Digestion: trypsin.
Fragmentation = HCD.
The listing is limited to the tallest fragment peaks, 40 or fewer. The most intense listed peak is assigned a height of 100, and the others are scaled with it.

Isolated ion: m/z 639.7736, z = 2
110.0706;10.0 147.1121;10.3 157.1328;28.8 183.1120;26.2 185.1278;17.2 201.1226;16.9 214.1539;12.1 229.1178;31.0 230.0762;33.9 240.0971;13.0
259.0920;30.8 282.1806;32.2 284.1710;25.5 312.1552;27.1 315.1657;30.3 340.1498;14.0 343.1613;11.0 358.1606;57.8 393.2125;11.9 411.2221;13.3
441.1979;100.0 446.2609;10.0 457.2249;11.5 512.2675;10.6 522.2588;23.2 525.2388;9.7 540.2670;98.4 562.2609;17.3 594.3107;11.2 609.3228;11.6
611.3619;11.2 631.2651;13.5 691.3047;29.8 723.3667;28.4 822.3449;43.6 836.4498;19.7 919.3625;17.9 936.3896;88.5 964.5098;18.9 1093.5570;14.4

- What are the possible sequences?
  GGDINMEYDHK
Match probability: 0.99
Lower-ranked matches: nothing close

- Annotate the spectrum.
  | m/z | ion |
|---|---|
| 147.1121 | y1 |
| 284.1710 | y2 |
| 562.2609 | y4 |
| 691.3047 | y5 |
| 822.3449 | y6 |
| 936.3896 | y7 |
| 525.2388 | y8²⁺ |
| 230.0762 | b3 |
| 343.1613 | b4 |
| 919.3625 | y7-NH3 |
| 315.1657 | a4 |
| 631.2651 | p-NH3²⁺ |
| 110.0706 | imm H |